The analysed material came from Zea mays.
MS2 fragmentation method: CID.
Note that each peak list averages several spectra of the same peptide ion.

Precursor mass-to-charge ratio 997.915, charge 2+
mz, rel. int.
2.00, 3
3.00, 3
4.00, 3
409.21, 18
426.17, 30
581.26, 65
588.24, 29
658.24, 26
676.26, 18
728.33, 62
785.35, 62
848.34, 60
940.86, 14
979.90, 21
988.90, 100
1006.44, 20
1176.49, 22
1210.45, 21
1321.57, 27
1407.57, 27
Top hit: GGGGAGSGSSGSGGGGYGFGDAYR
Probability: 0.90
Runners-up: none
Elemental formula: C81H115N27O33 | Explained intensity: 79% | Bond coverage: 7 of 23
Annotated peaks:
* 988.90 = precursor-H2O++
* 581.26 = y5
* 728.33 = y6
* 785.35 = y7
* 848.34 = y19++
* 426.17 = b7-H2O
* 588.24 = b9
* 1407.57 = y15
* 1176.49 = y12
* 1210.45 = b17
* 409.21 = y3